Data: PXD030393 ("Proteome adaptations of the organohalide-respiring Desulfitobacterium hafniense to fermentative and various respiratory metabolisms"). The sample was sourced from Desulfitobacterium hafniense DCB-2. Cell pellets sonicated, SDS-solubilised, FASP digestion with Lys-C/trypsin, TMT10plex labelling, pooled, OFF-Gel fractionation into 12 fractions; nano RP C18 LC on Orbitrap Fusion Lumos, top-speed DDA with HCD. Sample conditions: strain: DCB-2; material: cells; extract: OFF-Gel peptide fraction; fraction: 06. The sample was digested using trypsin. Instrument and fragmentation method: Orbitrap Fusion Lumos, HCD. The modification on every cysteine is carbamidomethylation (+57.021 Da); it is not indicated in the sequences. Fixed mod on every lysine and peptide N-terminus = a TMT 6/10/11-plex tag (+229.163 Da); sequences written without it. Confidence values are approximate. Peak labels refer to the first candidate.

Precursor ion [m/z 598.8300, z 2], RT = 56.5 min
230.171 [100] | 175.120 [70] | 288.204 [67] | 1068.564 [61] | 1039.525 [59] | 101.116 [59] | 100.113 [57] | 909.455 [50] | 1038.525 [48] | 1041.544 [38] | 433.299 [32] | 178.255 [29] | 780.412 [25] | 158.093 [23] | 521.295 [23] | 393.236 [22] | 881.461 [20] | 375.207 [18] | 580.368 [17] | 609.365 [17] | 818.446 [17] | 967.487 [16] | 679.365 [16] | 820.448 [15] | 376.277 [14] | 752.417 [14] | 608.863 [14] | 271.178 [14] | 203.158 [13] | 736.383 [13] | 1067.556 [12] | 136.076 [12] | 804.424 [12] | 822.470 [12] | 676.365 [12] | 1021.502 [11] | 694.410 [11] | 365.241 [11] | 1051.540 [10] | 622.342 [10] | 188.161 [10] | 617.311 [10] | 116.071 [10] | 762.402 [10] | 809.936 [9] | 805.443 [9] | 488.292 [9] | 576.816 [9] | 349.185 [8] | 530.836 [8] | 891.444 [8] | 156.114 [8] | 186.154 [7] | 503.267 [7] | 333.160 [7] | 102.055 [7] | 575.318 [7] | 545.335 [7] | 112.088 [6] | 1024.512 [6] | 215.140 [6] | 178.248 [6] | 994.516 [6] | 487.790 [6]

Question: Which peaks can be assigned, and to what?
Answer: 175.120 [y1]; 288.204 [y2]; 575.318 [y5]; 676.365 [y6]; 804.424 [y7]; 393.236 [b1]; 521.295 [b2]; 622.342 [b3]; 679.365 [b4]; 780.412 [b5]; 909.455 [b6]; 158.093 [y1-NH3]; 271.178 [y2-NH3]; 762.402 [b5-H2O]; 891.444 [b6-H2O]; 365.241 [a1]; 752.417 [a5]; 881.461 [a6]; 102.055 [imm. E]; 112.088 [imm. R-NH3]; 136.076 [imm. Y]; 230.171 [cleaved tag]

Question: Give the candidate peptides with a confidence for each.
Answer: YQTGTEIR
Assignment confidence: 99%

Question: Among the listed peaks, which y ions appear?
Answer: y1, y2, y5, y6 and y7.

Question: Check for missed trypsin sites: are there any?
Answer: No.

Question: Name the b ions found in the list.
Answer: b1, b2, b3, b4, b5 and b6.